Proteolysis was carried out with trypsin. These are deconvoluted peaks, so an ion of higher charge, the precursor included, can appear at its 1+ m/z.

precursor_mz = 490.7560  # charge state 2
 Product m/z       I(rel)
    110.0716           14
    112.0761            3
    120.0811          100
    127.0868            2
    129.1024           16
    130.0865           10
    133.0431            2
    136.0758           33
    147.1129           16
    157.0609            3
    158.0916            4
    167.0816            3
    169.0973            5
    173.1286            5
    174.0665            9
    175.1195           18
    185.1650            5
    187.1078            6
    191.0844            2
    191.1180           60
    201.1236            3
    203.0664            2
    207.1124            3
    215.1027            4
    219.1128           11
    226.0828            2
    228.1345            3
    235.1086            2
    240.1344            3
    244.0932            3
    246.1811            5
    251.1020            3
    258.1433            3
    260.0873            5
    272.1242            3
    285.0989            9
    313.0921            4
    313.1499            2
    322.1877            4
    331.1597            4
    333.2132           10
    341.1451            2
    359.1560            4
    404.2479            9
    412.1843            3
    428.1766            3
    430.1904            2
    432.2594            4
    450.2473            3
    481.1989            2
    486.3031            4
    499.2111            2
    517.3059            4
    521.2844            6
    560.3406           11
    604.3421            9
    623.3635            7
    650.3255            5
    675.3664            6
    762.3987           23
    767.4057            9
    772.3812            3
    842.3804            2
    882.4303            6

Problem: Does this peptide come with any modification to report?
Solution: No.

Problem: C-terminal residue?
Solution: Lysine, K.

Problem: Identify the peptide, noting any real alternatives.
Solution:
1. AFSDGVASVK (prob. 0.99)

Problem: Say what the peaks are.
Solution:
F immonium 120.0811
a2 191.1180
y8 762.3987
y1-H2O 129.1024
y1 147.1129
b2 219.1128
y6 560.3406
y3 333.2132
y1-NH3 130.0865
y4 404.2479
y7 675.3664
internal-SV 187.1078
internal-SDG 260.0873
y2 246.1811
internal-SV-H2O 169.0973
internal-SDGV 359.1560
internal-VAS 258.1433
internal-GVA 228.1345
internal-FS-CO 207.1124
internal-VAS-H2O 240.1344
internal-DGV 272.1242
internal-SD 203.0664
internal-FS 235.1086